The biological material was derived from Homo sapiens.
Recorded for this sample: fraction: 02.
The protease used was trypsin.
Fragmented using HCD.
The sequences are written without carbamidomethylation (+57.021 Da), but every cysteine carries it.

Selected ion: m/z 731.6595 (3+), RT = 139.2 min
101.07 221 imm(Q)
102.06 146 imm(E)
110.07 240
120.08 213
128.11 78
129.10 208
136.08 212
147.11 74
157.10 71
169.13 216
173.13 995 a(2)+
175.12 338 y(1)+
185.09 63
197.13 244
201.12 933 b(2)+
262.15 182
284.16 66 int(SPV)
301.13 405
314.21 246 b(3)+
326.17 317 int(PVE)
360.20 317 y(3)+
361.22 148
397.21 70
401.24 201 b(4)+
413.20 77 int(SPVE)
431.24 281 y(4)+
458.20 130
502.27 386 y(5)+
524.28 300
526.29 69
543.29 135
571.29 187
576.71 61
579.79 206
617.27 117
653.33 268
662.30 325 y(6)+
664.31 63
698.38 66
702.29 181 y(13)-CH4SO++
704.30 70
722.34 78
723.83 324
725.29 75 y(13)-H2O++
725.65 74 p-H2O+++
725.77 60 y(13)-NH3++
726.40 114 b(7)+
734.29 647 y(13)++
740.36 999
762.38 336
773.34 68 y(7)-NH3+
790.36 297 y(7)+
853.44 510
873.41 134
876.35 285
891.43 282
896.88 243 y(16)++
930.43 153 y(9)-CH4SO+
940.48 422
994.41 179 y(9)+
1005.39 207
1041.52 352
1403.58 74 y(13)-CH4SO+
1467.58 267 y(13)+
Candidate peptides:
* TVLSPVEPSCEGM[Oxidation]QCAAGQR: strong, 90%
Mods: oxidation on M13; Chemical formula: C87H145N27O33S3; Theoretical neutral mass: 2191.9660 Da; Explained intensity: 48%; Bonds covered: 11 of 19; From protein: IgGFc-binding protein (FCGBP, Q9Y6R7); Species: Homo sapiens; Observed mass: 2191.957 Da; Order not fixed by the main ion series: T1-V2, P5-E7, P8-E11, G12-M13, G18-Q19